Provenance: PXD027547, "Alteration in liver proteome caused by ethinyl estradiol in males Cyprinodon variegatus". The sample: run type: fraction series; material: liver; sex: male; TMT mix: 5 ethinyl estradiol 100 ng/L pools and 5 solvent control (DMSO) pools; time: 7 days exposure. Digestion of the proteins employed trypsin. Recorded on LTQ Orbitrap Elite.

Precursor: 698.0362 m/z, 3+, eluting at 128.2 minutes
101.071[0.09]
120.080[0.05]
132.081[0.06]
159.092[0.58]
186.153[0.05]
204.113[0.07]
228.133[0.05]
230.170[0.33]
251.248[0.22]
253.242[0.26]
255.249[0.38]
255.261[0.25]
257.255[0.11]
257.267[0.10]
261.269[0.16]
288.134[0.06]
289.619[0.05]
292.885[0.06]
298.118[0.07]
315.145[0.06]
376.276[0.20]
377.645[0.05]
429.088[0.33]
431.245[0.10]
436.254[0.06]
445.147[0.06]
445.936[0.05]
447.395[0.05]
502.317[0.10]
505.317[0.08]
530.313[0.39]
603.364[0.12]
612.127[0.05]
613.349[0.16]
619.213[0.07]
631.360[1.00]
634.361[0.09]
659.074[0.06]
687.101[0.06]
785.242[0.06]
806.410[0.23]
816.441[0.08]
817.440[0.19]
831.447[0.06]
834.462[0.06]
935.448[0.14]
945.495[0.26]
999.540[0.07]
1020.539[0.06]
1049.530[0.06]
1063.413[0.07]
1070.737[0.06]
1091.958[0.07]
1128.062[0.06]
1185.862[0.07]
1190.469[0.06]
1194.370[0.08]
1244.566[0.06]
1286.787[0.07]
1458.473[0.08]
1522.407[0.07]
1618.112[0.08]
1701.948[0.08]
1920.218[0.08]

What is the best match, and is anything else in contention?
[+229.1629]-GGSVTWQVLEGDEEK[+229.1629]
Confidence in the match: secure

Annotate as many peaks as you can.
ion	m/z
y1	376.276
y2	505.317
y3	634.361
y5	806.410
y6	935.448
b3	431.245
b4	530.313
b5	631.360
b6	817.440
b7	945.495
b5-H2O	613.349
a4	502.317
a5	603.364
internal QV	228.133
internal TW	288.134
internal WQ	315.145
immonium Q	101.071
immonium W	159.092
intact tag	230.170

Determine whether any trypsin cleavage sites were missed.
No missed cleavages.